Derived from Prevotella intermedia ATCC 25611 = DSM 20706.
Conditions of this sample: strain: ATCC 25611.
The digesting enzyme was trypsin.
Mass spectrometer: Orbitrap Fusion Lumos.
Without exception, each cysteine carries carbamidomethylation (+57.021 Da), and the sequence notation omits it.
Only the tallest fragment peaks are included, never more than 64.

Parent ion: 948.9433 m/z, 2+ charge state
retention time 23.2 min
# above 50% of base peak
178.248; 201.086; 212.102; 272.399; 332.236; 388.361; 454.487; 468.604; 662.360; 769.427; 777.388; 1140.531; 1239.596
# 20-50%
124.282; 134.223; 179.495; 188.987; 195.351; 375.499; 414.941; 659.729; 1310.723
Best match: AEM(+15.99)PNVVEAYN(+0.98)KYHSK (confidence 0.85)
Molecular formula: C83H125N21O28S
Calculated mass: 1895.8724 Da
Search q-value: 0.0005
Observed mass: 1895.872 Da
Stretches of unproven order: A1-E2, M3-V6, E8-Y10, K12-K16
Peak assignments:
b2	201.086
y5	662.360
y6	777.388
y9	1140.531
y10	1239.596